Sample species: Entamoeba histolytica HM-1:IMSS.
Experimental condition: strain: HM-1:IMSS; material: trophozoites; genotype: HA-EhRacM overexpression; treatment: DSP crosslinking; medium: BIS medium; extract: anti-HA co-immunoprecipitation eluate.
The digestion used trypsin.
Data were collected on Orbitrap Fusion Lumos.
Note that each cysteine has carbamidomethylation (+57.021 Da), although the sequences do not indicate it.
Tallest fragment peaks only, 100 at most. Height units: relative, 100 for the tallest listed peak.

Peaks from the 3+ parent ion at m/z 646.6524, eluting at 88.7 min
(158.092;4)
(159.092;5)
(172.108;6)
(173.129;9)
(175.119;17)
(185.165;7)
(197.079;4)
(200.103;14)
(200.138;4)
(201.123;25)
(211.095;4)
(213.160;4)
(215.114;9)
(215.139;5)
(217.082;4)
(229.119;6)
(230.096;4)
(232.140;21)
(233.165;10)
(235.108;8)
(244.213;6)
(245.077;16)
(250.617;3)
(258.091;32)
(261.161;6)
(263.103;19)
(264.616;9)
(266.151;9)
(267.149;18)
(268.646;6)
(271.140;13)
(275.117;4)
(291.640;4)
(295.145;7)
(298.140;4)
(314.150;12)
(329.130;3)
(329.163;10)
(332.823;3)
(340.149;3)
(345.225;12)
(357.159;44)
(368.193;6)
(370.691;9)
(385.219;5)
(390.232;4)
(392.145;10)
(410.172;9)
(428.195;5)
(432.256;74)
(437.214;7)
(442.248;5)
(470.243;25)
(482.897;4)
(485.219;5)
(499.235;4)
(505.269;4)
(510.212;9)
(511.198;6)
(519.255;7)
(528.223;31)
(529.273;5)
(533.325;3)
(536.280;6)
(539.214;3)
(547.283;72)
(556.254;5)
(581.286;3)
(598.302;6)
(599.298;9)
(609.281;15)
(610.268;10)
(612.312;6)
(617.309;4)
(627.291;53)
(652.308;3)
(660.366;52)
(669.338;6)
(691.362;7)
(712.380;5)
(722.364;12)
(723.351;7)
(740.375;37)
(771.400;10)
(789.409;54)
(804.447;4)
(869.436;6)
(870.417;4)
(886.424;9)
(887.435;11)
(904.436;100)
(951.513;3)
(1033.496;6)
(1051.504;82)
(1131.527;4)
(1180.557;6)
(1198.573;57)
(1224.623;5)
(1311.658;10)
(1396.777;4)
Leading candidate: QAAPCVLFFDELDSIGR - 0.99
Calculated monoisotopic mass: 1936.9353 Da
Precursor mass error: +0.0 ppm
Matched intensity: 84%
Bonds covered: 15 of 16
Protein match: Cdc48-like protein, putative (EHI_176970, C4LY22)
Residues: 567-583
Species: Entamoeba histolytica
Annotation: 158.092 -> y1-NH3 | 172.108 -> a2 | 173.129 -> internal SI-CO | 175.119 -> y1 | 185.165 -> internal VL-CO | 200.103 -> b2 | 201.123 -> internal SI | 213.160 -> internal VL | 215.114 -> y2-NH3 | 217.082 -> internal DE-CO | 229.119 -> internal LD | 230.096 -> internal PC-CO | 232.140 -> y2 | 233.165 -> internal LF-CO | 235.108 -> internal FD-CO | 245.077 -> internal DE | 258.091 -> internal PC | 261.161 -> internal LF | 263.103 -> internal FD | 267.149 -> internal FF-CO | 271.140 -> b3 | 295.145 -> internal FF | 329.130 -> internal APC | 345.225 -> y3 | 357.159 -> internal PCV | 368.193 -> b4 | 392.145 -> internal FDE | 410.172 -> internal FFD | 428.195 -> internal APCV | 432.256 -> y4 | 470.243 -> internal PCVL | 510.212 -> b5-H2O | 511.198 -> b5-NH3 | 528.223 -> b5 | 529.273 -> y5-H2O | 539.214 -> internal FFDE | 547.283 -> y5 | 599.298 -> a6 | 609.281 -> b6-H2O | 610.268 -> b6-NH3 | 617.309 -> internal PCVLF | 627.291 -> b6 | 660.366 -> y6 | 712.380 -> a7 | 722.364 -> b7-H2O | 723.351 -> b7-NH3 | 740.375 -> b7 | 771.400 -> y7-H2O | 789.409 -> y7 | 869.436 -> b8-H2O | 870.417 -> b8-NH3 | 886.424 -> y8-H2O | 904.436 -> y8 | 1033.496 -> y9-H2O | 1051.504 -> y9 | 1131.527 -> b10-H2O | 1180.557 -> y10-H2O | 1198.573 -> y10 | 1311.658 -> y11